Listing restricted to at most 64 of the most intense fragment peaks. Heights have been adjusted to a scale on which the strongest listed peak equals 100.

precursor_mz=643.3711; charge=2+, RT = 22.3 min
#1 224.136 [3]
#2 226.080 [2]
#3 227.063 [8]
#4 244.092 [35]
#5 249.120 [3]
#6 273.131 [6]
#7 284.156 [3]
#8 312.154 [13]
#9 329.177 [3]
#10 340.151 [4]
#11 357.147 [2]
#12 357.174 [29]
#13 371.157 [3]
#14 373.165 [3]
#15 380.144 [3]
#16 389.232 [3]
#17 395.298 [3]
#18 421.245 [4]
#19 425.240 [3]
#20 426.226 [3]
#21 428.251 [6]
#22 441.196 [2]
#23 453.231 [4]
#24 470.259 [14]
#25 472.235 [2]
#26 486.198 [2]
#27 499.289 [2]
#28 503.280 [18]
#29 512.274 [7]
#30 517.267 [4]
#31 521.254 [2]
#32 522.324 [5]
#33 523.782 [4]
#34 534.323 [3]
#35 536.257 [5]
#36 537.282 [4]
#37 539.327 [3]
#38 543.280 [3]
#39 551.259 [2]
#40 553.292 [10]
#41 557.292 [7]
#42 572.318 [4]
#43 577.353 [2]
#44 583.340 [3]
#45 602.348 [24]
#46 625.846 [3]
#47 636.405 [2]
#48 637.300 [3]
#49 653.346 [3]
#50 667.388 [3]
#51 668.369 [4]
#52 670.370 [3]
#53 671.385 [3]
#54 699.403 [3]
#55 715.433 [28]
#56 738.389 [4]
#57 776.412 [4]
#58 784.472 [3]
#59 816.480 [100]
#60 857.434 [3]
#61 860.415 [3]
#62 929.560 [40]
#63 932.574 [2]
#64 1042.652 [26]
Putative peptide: DQLITLVNELK, high, 99%
Modifications: none
Monoisotopic mass: 1284.7289 Da
Backbone bonds with an ion: 7 of 10
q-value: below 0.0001
Protein match: AP-1-like transcription factor YAP1 (YAP1, P19880)
Position in protein: 115-125
Taxon: Saccharomyces cerevisiae
Measured neutral mass: 1284.728 Da
Peak annotations:
b(2)-H2O	226.080
b(2)-NH3	227.063
b(2)	244.092
a(3)	329.177
b(3)-NH3	340.151
b(3)	357.174
y(3)	389.232
internal TLVN	428.251
b(4)-NH3	453.231
b(4)	470.259
y(4)	503.280
b(5)-H2O	553.292
y(5)	602.348
y(6)	715.433
y(7)	816.480
y(8)	929.560
y(9)	1042.652

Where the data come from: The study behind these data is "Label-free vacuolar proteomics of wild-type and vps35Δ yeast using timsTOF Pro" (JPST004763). The biological source of the sample is Saccharomyces cerevisiae. Recorded for this sample: strain: BY4741; material: isolated vacuoles; genotype: vps35 deletion; time: stationary phase. For digestion, trypsin was used. Acquisition instrument: timsTOF Pro.